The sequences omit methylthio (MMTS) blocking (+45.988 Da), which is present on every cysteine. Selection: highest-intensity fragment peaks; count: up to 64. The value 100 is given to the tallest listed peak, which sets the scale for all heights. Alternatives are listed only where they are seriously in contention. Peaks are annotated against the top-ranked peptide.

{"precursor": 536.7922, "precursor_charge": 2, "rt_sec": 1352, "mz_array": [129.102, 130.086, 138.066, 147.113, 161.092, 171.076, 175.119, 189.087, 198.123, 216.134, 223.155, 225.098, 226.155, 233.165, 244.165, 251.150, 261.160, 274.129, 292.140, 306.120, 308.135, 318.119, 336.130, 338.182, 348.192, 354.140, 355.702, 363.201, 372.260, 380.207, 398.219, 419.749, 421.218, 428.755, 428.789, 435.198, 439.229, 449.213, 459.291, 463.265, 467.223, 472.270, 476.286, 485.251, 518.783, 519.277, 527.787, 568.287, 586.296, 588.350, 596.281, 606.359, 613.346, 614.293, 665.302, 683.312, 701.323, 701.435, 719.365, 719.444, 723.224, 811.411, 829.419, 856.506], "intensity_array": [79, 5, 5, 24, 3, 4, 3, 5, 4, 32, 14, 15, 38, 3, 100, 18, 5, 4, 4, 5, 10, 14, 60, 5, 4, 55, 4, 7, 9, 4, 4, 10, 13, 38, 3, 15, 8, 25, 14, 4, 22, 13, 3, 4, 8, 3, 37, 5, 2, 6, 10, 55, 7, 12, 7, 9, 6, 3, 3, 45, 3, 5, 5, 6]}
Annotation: {"y1-H2O+": 129.102, "y1-NH3+": 130.086, "y1+": 147.113, "a2+": 189.087, "internal-SK-H2O": 198.123, "internal-SK": 216.134, "internal-HL-CO": 223.155, "internal-SH": 225.098, "y2-H2O+": 226.155, "internal-LF-CO": 233.165, "y2+": 244.165, "internal-HL": 251.150, "internal-LF": 261.160, "b3-H2O+": 336.130, "internal-SHL": 338.182, "internal-LFS": 348.192, "b3+": 354.140, "internal-FSK": 363.201, "y3+": 372.260, "internal-HLF": 398.219, "y7-H2O++": 419.749, "y7++": 428.755, "a4+": 439.229, "b4-H2O+": 449.213, "y4+": 459.291, "y8-H2O++": 463.265, "b4+": 467.223, "y8++": 472.270, "internal-LFSK": 476.286, "internal-SHLF": 485.251, "parent-H2O++": 527.787, "a5+": 586.296, "y5-H2O+": 588.350, "b5-H2O+": 596.281, "y5+": 606.359, "b5+": 614.293, "b6-H2O+": 683.312, "b6+": 701.323, "y6-H2O+": 701.435, "y6+": 719.444, "b7-H2O+": 811.411, "b7+": 829.419, "y7+": 856.506}
Sequences that fit: {"ESHLFSKPK": "very high"}
Calculated mass: 1071.5713 Da
Mass error: -1.3 ppm
Cleavages seen: 8 of 8
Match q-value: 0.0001
Neutral mass: 1071.570 Da

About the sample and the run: Source species: Marchantia polymorpha. Enzymatic digestion was performed using trypsin. Fragmentation by HCD; spectra measured on Orbitrap Exploris 480.